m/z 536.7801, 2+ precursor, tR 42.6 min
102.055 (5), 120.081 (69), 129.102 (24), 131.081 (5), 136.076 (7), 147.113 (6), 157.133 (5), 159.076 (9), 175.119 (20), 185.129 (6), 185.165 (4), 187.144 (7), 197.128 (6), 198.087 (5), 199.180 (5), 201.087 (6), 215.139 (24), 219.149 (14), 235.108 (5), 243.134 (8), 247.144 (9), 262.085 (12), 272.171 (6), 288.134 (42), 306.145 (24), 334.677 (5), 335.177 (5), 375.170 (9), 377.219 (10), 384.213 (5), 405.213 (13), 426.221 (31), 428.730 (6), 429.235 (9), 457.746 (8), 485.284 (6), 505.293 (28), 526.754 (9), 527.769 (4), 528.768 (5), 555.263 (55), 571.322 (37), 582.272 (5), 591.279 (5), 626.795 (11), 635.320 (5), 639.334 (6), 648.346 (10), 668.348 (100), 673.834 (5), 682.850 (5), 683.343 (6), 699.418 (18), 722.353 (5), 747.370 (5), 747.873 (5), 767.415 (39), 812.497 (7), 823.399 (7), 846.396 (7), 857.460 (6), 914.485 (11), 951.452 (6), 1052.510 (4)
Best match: ASFVIEGGHR - confident, 99%
Chemical formula: C47H73N15O14 | Calculated monoisotopic mass: 1071.5461 Da | Precursor mass error: -0.5 ppm | Bond coverage: 6 of 9 | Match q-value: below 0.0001 | Precursor neutral mass: 1071.546 Da
Fragment assignments:
mz,ion
102.055,E immonium
120.081,F immonium
131.081,a2
159.076,b2
175.119,y1
215.139,int IE-CO
219.149,int FV-CO
235.108,int SF
243.134,int IE
247.144,int FV
288.134,b3-H2O
306.145,b3
334.677,y6²⁺
377.219,a4
384.213,y7²⁺
405.213,b4
426.221,y4
457.746,y8²⁺
527.769,precursor-H2O²⁺
555.263,y5
668.348,y6
767.415,y7
914.485,y8
Probable second peptide in the scan: M(ox)NIKPLADR, 2+, precursor 537.29. Ions: b2 262.085, b3 375.170, y5 571.322, y6 699.418, y7 812.497

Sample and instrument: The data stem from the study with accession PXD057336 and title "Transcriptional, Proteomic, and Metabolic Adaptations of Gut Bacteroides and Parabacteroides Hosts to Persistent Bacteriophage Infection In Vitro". Enzyme used for proteolysis: trypsin. Fragmentation was carried out by HCD, with Orbitrap Exploris 480 as the instrument.